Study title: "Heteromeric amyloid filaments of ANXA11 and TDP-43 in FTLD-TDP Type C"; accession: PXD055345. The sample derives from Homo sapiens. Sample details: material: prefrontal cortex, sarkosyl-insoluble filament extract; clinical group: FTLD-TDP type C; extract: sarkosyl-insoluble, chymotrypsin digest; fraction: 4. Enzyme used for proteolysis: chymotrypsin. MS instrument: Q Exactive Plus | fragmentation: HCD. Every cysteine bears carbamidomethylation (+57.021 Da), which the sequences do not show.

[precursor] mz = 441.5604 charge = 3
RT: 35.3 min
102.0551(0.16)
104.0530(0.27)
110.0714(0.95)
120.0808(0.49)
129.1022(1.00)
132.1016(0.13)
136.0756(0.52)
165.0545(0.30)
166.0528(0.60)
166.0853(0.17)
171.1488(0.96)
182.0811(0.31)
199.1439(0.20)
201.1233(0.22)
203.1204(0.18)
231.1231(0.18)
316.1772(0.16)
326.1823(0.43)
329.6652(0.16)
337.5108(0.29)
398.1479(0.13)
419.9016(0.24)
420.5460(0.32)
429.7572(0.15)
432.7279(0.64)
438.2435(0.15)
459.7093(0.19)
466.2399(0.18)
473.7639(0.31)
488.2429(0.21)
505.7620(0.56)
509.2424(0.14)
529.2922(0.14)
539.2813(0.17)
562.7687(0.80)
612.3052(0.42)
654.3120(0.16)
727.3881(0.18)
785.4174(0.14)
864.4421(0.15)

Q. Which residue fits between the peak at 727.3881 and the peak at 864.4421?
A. Spacing 137.0540 -> histidine (H), residue mass 137.0589.

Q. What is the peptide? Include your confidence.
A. VVMEHCLKHGL
ID confidence: 99%
Alternatives: none found

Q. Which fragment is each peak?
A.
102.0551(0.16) [Imm-E]
104.0530(0.27) [Imm-M]
110.0714(0.95) [Imm-H]
120.0808(0.49) [?]
129.1022(1.00) [?]
132.1016(0.13) [y1]
136.0756(0.52) [?]
165.0545(0.30) [?]
166.0528(0.60) [?]
166.0853(0.17) [?]
171.1488(0.96) [a2]
182.0811(0.31) [?]
199.1439(0.20) [b2]
201.1233(0.22) [?]
203.1204(0.18) [?]
231.1231(0.18) [?]
316.1772(0.16) [?]
326.1823(0.43) [y3]
329.6652(0.16) [?]
337.5108(0.29) [?]
398.1479(0.13) [int(MEH)]
419.9016(0.24) [?]
420.5460(0.32) [?]
429.7572(0.15) [?]
432.7279(0.64) [y7^2]
438.2435(0.15) [?]
459.7093(0.19) [?]
466.2399(0.18) [?]
473.7639(0.31) [?]
488.2429(0.21) [y8-18^2]
505.7620(0.56) [?]
509.2424(0.14) [?]
529.2922(0.14) [?]
539.2813(0.17) [?]
562.7687(0.80) [y9^2]
612.3052(0.42) [y10^2]
654.3120(0.16) [?]
727.3881(0.18) [y6]
785.4174(0.14) [?]
864.4421(0.15) [y7]

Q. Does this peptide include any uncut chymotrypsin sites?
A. 1, located after L7.

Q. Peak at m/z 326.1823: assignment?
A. At m/z 326.1823 the ion is y3, which denotes the last 3 residues (HGL), charge 1+.

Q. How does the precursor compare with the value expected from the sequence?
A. From the calculated m/z, 441.5618, an error of -3.1 ppm follows.